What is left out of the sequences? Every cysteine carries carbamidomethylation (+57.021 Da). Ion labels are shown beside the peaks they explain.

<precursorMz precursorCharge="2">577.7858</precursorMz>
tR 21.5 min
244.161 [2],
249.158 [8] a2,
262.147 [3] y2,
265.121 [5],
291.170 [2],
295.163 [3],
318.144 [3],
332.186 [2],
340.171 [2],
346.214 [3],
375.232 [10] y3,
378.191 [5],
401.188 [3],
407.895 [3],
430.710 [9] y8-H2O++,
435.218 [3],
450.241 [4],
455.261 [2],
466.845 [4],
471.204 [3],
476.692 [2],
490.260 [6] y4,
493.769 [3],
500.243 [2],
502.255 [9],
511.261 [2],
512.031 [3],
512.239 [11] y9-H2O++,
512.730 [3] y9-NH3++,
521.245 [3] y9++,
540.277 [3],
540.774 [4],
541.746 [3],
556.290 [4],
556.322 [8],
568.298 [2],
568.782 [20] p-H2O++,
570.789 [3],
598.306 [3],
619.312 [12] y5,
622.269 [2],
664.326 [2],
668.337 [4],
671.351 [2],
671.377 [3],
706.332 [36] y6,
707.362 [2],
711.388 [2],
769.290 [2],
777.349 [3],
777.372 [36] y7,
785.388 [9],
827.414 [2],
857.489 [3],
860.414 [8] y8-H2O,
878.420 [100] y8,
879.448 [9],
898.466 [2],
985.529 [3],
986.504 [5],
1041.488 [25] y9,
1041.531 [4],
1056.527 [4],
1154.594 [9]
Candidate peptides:
#1 IYTASEDLSR | firm, 99%
Chemical formula: C49H79N13O19
Mass error: -3.9 ppm
Bond coverage: 8 of 9
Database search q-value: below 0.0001
Taxon: Caulobacter vibrioides
Observed mass: 1153.557 Da
Termini: one end was not made by the enzyme
Order not fixed by the main ion series: S9-R10

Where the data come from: Organism: Caulobacter vibrioides NA1000. Conditions of this sample: strain: NA1000; medium: PYE. Proteolytic enzyme: trypsin. These spectra were measured on timsTOF Pro.